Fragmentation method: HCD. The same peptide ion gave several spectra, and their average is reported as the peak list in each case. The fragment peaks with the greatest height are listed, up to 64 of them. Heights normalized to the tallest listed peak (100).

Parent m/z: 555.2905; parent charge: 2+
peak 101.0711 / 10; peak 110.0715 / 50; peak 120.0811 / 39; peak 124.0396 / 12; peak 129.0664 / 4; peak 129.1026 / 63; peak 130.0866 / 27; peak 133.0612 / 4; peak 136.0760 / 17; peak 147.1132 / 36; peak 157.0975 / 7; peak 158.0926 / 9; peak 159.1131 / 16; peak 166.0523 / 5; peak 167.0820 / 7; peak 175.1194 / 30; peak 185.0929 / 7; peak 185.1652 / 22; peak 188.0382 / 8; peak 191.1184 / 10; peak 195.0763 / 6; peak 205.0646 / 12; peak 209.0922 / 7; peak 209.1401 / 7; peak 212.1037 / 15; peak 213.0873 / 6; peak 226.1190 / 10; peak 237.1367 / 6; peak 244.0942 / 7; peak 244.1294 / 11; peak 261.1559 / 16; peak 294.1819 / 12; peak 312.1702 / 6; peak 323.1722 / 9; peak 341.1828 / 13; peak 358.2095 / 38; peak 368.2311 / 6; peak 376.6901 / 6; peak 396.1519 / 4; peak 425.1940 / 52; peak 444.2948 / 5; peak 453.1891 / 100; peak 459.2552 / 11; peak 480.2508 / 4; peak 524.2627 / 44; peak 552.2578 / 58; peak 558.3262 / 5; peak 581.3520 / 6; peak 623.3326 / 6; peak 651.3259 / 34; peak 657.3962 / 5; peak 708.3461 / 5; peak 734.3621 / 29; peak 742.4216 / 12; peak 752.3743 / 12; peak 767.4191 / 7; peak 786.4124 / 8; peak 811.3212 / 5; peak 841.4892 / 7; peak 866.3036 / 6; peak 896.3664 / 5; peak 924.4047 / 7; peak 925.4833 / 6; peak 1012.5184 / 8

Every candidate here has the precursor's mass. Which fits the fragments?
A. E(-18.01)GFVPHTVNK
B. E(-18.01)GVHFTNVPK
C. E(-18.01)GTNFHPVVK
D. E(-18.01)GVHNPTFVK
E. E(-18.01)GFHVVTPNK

Result: E, E(-18.01)GFHVVTPNK.

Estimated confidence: 99%
Peak identities: H immonium (110.0715), F immonium (120.0811), y1-H2O (129.1026), y1-NH3 (130.0866), y1 (147.1132), HV-CO internal (209.1401), PN internal (212.1037), HV internal (237.1367), y2-NH3 (244.1294), y2 (261.1559), y3-NH3 (341.1828), y3 (358.2095), b7²⁺ (376.6901), a4 (425.1940), b4 (453.1891), y4 (459.2552), a5 (524.2627), b5 (552.2578), y5 (558.3262), a6 (623.3326), b6 (651.3259), y6 (657.3962), b7-H2O (734.3621), b7 (752.3743)